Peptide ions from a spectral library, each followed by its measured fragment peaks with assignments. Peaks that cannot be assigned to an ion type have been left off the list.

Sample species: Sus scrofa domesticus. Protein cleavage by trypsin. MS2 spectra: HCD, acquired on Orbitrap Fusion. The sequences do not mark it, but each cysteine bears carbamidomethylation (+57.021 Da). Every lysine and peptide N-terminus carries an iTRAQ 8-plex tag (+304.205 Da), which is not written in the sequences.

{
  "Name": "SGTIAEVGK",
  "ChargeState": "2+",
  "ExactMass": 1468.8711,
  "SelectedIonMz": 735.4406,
  "mz": [392.240, 449.261, 451.313, 508.335, 532.299, 550.310, 607.404, 635.397, 645.386, 663.395, 726.433, 807.485, 863.474, 962.543],
  "relInt": [51, 29, 100, 83, 38, 84, 48, 21, 23, 69, 20, 40, 100, 36],
  "annotation": ["b1", "b2", "y1", "y2", "b3-H2O", "b3", "y3", "a4", "b4-H2O", "b4", "p-H2O 2+", "y5", "b6", "b7"]
}
Chance of being right: 0.99